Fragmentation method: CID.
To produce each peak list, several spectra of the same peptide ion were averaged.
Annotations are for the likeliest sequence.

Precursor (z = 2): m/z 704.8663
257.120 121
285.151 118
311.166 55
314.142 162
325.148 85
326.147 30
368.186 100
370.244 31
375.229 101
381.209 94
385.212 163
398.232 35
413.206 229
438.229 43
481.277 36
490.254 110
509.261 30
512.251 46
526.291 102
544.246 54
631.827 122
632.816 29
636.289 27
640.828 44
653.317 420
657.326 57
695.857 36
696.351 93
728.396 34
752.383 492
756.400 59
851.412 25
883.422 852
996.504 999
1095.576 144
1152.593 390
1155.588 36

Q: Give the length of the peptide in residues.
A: The peptide is 13 residues long.

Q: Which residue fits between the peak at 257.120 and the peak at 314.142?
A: The spacing of 57.022 matches glycine (G), whose residue mass is 57.021.

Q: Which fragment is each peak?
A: 257.120 b3+ | 285.151 internal-QGV | 314.142 b4+ | 368.186 y6-NH3++ | 375.229 y3+ | 385.212 a5+ | 398.232 internal-QGVI | 413.206 b5+ | 490.254 y4+ | 509.261 b6-NH3+ | 526.291 b6+ | 631.827 y11-H2O++ | 636.289 y5-NH3+ | 640.828 y11++ | 653.317 y5+ | 657.326 b7+ | 695.857 p-H2O++ | 728.396 a8+ | 752.383 y6+ | 756.400 b8+ | 883.422 y7+ | 996.504 y8+ | 1095.576 y9+ | 1152.593 y10+

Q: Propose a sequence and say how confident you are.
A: GAQGVIMVYDVTR - 99%